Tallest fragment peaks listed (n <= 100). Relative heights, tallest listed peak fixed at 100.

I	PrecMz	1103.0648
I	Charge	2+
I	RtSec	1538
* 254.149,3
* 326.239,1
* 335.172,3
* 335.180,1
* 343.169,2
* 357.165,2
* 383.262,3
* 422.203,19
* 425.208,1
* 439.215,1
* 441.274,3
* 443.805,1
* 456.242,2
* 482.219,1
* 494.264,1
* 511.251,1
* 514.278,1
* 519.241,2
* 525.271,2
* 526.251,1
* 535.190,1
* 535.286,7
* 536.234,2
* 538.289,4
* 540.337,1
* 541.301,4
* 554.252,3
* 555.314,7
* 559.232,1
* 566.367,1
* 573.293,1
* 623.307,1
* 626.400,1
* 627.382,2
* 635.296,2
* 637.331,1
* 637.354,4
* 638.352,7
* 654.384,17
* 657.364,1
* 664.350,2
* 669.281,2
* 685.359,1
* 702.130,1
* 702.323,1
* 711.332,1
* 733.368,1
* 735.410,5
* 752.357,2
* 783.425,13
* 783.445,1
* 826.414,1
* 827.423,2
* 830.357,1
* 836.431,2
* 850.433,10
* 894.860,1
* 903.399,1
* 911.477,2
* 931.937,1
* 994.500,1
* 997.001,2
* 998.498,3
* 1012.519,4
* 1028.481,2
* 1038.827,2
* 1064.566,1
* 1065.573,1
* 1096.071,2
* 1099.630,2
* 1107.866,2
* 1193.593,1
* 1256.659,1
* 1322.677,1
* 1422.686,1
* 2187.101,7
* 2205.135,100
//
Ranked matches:
1. LVLDNVETQETIDSLISGMK - very strong, 99%
Chemical formula: C94H161N23O35S; Precursor error: -4.3 ppm; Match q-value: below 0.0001; Organism: Saccharomyces cerevisiae; Order not shown by the fragments: L1-V2, T8-Q9, T11-I12, S14-L15, G18-K20
Peak annotations:
2205.135 p+
422.203 y_4+
654.384 b_6+
783.425 b_7+
850.433 y_8+
555.314 b_5+
535.286 y_5+
735.410 y_7+
1012.519 b_9+
538.289 b_5-NH3+
637.354 b_6-NH3+
335.172 y_3+
441.274 b_4+
997.001 y_18++
931.937 y_17-NH3++
326.239 b_3+
1065.573 y_10+ M+1
1064.566 y_10+
1193.593 y_11+

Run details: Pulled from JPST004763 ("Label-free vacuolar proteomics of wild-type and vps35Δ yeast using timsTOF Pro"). Organism(s): Saccharomyces cerevisiae. Recorded for this sample: strain: BY4741; material: isolated vacuoles; genotype: vps35 deletion; time: stationary phase. Proteins were subjected to digestion with trypsin. The measurements were made on timsTOF Pro.